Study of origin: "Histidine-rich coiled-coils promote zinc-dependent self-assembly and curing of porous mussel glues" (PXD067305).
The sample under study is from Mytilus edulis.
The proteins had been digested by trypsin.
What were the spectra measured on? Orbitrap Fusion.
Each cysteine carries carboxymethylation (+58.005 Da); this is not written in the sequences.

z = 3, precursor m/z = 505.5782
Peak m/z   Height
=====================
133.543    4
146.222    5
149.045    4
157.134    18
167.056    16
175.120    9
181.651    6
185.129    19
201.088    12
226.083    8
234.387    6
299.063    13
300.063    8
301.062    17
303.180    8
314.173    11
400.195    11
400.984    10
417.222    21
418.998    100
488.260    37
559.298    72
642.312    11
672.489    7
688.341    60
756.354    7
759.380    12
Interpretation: LAEAEQNAEAANQR
Probability correct: 99%
Not ruled out: none
Mods: none
Molecular formula: C60H99N21O25
Monoisotopic mass: 1513.7121 Da
Precursor error: +0.4 ppm
Share of listed intensity explained: 60%
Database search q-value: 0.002
Order not shown by the fragments: L1-A2, A4-Q6
Interpreted peaks:
175.120 → y1 +R
303.180 → y2 +Q
417.222 → y3 +N
488.260 → y4 +A
559.298 → y5 +A
688.341 → y6 +E
759.380 → y7 +A
185.129 → b2 +LA
314.173 → b3 +E
642.312 → b6 +AEQ
756.354 → b7 +N
400.195 → y3-NH3
157.134 → a2
201.088 → int(AE)